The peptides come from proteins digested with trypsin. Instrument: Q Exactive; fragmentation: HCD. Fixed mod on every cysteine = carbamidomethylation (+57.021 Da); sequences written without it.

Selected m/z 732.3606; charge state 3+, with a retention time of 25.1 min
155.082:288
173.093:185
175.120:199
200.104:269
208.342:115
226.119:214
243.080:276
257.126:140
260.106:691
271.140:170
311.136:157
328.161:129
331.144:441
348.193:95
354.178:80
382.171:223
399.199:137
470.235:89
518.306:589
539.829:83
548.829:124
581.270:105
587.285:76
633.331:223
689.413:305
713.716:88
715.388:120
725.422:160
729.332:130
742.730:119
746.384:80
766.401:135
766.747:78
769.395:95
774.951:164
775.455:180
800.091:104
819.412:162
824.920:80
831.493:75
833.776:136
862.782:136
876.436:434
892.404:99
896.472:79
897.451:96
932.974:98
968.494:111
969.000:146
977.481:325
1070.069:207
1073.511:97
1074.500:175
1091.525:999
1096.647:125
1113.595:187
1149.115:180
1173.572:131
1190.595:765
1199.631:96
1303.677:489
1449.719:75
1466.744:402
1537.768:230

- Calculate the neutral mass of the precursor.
  Taking the proton mass 1.00728 off the m/z and then multiplying by 3 gives 2194.060 Da.

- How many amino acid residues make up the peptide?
  A total of 21 residues.

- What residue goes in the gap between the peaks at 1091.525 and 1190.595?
  The gap equals 99.070 and corresponds to valine (V), which has a residue mass of 99.068.

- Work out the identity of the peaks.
  y10 at 1091.525, y11 at 1190.595, b2 at 260.106, y5 at 518.306, y12 at 1303.677, b3 at 331.144, y8 at 876.436, y13 at 1466.744, y9 at 977.481, b2-NH3 at 243.080, int QA at 200.104, y14 at 1537.768, y6 at 633.331, y1 at 175.120, y10-NH3 at 1074.500, int QAA at 271.140, y7 at 819.412, y19^2+ M+1 at 969.000, int GAQ at 257.126, y11-NH3 at 1173.572, b8 at 729.332, int QAAG at 328.161, y19^2+ at 968.494, b9 at 892.404, y18^2+ at 932.974, y10-H2O at 1073.511, y17^2+ at 897.451, int AYL at 348.193, y14^2+ at 769.395, y11-NH3^2+ at 587.285, y13-NH3 at 1449.719

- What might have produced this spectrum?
  MQAAGAQAYLVNTGWN[Deamidated]GTGKR [0.99]

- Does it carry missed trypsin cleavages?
  Missed cleavages: 1; C-terminal to K20.